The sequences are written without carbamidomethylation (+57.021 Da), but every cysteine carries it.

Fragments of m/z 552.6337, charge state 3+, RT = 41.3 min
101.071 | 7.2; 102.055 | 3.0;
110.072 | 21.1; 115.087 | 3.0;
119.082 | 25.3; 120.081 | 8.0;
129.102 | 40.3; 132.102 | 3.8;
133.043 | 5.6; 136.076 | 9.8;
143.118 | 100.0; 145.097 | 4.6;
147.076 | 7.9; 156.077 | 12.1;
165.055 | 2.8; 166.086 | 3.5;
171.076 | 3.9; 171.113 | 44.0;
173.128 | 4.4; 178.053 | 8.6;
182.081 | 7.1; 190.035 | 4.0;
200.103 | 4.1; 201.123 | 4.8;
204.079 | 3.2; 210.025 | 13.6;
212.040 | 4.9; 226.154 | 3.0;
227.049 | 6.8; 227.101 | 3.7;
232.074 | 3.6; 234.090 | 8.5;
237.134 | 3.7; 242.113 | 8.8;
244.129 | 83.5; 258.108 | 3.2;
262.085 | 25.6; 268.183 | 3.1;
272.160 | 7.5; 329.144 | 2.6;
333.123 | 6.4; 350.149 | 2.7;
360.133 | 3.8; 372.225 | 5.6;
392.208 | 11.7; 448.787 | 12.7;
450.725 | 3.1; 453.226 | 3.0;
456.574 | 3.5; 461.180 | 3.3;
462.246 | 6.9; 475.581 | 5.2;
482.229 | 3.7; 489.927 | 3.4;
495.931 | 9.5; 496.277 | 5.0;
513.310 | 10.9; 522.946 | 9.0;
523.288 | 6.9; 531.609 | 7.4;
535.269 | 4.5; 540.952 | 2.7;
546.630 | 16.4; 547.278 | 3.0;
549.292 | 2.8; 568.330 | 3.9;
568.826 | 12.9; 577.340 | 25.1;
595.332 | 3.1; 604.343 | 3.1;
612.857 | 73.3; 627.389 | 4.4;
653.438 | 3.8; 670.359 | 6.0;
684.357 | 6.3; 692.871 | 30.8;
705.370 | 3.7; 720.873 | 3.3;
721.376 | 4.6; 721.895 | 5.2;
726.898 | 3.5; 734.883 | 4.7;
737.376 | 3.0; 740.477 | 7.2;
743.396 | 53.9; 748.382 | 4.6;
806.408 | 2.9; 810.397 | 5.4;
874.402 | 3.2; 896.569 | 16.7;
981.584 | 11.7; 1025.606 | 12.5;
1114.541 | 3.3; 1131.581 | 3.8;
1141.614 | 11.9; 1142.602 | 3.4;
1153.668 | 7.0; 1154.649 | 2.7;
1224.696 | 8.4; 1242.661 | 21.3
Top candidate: AVTCAQEGVIRVKPQ
Posterior probability: 0.99
PTMs: only the fixed ones
Chemical formula: C70H122N22O22S
Theoretical neutral mass: 1654.8825 Da
From protein: Acyl-coenzyme A thioesterase 8 (ACOT8, O14734)
Protein positions: 299-313
Taxon: Homo sapiens
Neutral mass: 1654.879 Da
Order taken from the database: A1-V2, G8-V9, R11-V12
Matched peaks: 101.071 -> imm(Q) | 102.055 -> imm(E) | 133.043 -> imm(C(cam)) | 143.118 -> a2+ | 147.076 -> y1+ | 171.113 -> b2+ | 173.128 -> VT-CO internal | 200.103 -> AQ internal | 201.123 -> VT internal | 204.079 -> CA-CO internal | 226.154 -> KP internal | 227.101 -> y2-NH3+ | 232.074 -> CA internal | 234.090 -> TC-CO internal | 244.129 -> y2+ | 258.108 -> QE internal | 262.085 -> TC internal | 272.160 -> b3+ | 329.144 -> AQE internal | 333.123 -> TCA internal | 360.133 -> CAQ internal | 372.225 -> y3+ | 448.787 -> y8++ | 461.180 -> TCAQ internal | 495.931 -> y13+++ | 513.310 -> y9++ | 546.630 -> parent-H2O+++ | 568.330 -> y10-H2O++ | 568.826 -> y10-NH3++ | 577.340 -> y10++ | 604.343 -> y11-NH3++ | 612.857 -> y11++ | 627.389 -> y5+ | 684.357 -> y12-NH3++ | 692.871 -> y12++ | 734.883 -> y13-NH3++ | 740.477 -> y6+ | 743.396 -> y13++ | 896.569 -> y8+ | 1025.606 -> y9+ | 1153.668 -> y10+ | 1224.696 -> y11+

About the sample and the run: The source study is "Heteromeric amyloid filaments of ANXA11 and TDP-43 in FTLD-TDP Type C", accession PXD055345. The sample analysed here came from Homo sapiens. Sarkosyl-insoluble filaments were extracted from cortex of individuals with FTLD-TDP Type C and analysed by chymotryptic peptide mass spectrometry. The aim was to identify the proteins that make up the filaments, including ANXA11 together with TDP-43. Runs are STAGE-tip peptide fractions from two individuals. Experimental condition: material: prefrontal cortex, sarkosyl-insoluble filament extract; clinical group: FTLD-TDP type C; extract: sarkosyl-insoluble, chymotrypsin digest; fraction: 3. Digest: chymotrypsin. Fragmentation by HCD; spectra measured on Q Exactive Plus.